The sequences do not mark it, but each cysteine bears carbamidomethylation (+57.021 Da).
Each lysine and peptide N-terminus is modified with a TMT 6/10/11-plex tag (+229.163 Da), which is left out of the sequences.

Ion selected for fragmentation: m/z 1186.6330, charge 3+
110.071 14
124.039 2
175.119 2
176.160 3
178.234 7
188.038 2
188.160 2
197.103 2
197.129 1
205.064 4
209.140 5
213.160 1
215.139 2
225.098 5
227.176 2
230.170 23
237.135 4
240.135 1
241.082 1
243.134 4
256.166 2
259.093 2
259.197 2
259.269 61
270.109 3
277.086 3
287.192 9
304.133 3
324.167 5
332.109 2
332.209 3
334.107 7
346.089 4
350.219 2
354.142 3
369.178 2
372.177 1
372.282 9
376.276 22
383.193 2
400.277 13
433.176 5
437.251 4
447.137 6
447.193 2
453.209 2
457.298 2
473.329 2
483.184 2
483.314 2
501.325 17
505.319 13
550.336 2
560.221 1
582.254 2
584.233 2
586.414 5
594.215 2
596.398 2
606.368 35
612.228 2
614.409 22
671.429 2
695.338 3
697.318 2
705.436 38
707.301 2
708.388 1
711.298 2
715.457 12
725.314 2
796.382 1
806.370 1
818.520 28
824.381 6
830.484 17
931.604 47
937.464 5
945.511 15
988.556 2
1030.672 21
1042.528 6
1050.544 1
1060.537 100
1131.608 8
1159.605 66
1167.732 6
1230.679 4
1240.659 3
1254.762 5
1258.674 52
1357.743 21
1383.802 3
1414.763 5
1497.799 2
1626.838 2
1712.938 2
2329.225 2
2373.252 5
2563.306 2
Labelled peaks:
m/z 376.276: y1 +K
m/z 505.319: y2 +E
m/z 606.368: y3 +T
m/z 705.436: y4 +V
m/z 818.520: y5 +I
m/z 931.604: y6 +L
m/z 1030.672: y7 +V
m/z 1167.732: y8 +H
m/z 1254.762: y9 +S
m/z 1383.802: y10 +E
m/z 287.192: b1 +G
m/z 400.277: b2 +I
m/z 501.325: b3 +T
m/z 614.409: b4 +L
m/z 715.457: b5 +T
m/z 830.484: b6 +D
m/z 945.511: b7 +D
m/z 1060.537: b8 +D
m/z 1159.605: b9 +V
m/z 1258.674: b10 +V
m/z 1357.743: b11 +V
m/z 1414.763: b12 +G
m/z 457.298: y6-18(2+)
m/z 483.314: b3-18
m/z 596.398: b4-18
m/z 1042.528: b8-18
m/z 1240.659: b10-18
m/z 1497.799: b13-64
m/z 1626.838: b14-64
m/z 2563.306: b22-64
m/z 259.197: a1
m/z 372.282: a2
m/z 473.329: a3
m/z 586.414: a4
m/z 1131.608: a9
m/z 1230.679: a10
m/z 197.103: int(SH-28)
m/z 197.129: int(IT-18)
m/z 205.064: int(GM[Oxidation])
m/z 209.140: int(HV-28)
m/z 213.160: int(VL)
m/z 215.139: int(IT)
m/z 225.098: int(SH)
m/z 227.176: int(IL)
m/z 237.135: int(HV)
m/z 241.082: int(EE-18)
m/z 243.134: int(EI)
m/z 256.166: int(VVG)
m/z 259.093: int(EE)
m/z 277.086: int(M[Oxidation]E)
m/z 304.133: int(VGM[Oxidation])
m/z 324.167: int(SHV)
m/z 332.109: int(TDD)
m/z 334.107: int(GM[Oxidation]E)
m/z 346.089: int(DDD)
m/z 350.219: int(HVL)
m/z 354.142: int(ESH)
m/z 372.177: int(LEE)
m/z 433.176: int(VGM[Oxidation]E)
m/z 437.251: int(SHVL)
m/z 447.137: int(TDDD)
m/z 447.193: int(GM[Oxidation]EI)
m/z 453.209: int(ESHV)
m/z 483.184: int(EESH)
m/z 110.071: H immonium
m/z 230.170: intact tag
Proposed sequence: GITLTDDDVVVGM[Oxidation]EILEEESHVLIVTEK
ID confidence: 99%
Molecular formula: C150[13C]8H263N33[15N]2O54S
Precursor mass error: -1.9 ppm
Explained intensity: 84%
Bonds covered: 22 of 27
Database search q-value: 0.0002
Protein: DNA gyrase subunit A (gyrA, P05653)
Protein positions: 690-717
Protein's organism: Bacillus subtilis
Order not shown by the fragments: M13-E18

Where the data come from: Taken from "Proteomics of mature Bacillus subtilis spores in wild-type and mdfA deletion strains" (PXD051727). The biological source of the sample is Bacillus subtilis PY79. Experimental condition: strain: PY79; material: mature spores; extract: high pH reversed-phase peptide fraction; fraction: 2. The proteins underwent trypsin digestion. Measured on Orbitrap Fusion.